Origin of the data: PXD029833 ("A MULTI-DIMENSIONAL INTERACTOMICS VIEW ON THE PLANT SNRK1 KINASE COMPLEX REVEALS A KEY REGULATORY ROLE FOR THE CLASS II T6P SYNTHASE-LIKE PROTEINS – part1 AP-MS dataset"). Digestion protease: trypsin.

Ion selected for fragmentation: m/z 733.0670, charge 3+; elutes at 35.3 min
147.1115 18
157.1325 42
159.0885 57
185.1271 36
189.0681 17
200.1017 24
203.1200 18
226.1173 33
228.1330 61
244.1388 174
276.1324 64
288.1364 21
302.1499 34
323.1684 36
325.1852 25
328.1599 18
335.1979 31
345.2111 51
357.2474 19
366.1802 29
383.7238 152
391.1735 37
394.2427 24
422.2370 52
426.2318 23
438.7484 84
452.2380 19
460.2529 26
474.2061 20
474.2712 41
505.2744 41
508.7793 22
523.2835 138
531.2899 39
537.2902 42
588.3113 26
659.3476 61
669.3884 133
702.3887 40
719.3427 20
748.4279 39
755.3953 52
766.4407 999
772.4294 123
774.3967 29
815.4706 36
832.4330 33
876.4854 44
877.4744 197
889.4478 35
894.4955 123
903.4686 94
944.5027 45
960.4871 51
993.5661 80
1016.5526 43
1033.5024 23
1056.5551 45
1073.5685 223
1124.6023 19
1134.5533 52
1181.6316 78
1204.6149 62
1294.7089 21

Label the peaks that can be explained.
147.1115 y1 +K, 345.2111 y3 +TP, 669.3884 y6 +PQV, 335.1979 y6++, 766.4407 y7 +P, 383.7238 y7++, 894.4955 y8 +Q, 993.5661 y9 +V, 1124.6023 y10 +M, 1181.6316 y11 +G, 1294.7089 y12 +L, 185.1271 b2 +AL, 460.2529 b4 +FQ, 531.2899 b5 +A, 659.3476 b6 +Q, 772.4294 b7 +I, 903.4686 b8 +M, 1016.5526 b9 +L, 1073.5685 b10 +G, 1204.6149 b11 +M, 748.4279 y7-H2O, 876.4854 y8-H2O, 877.4744 y8-NH3, 438.7484 y8-H2O++, 1056.5551 b10-NH3, 157.1325 a2, 189.0681 internal-GM, 200.1017 internal-QA, 226.1173 internal-QP, 228.1330 internal-VQ, 276.1324 internal-FQ, 288.1364 internal-GMV, 302.1499 internal-MLG, 323.1684 internal-QPP, 325.1852 internal-VQP, 328.1599 internal-QAQ, 422.2370 internal-VQPP, 426.2318 internal-PQVT, 523.2835 internal-PPQVT

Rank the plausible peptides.
ALFQAQIMLGMVQPPQVTPK
Estimated confidence: 0.99

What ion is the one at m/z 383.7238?
Ion: y7++. m/z: 383.7238. Corresponds to the last 7 residues (PPQVTPK), charge 2+.

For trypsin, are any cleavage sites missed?
Zero missed sites.

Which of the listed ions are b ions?
b2, b4, b5, b6, b7, b8, b9, b10 and b11.

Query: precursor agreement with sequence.
Computed m/z 733.0672, giving -0.3 ppm error.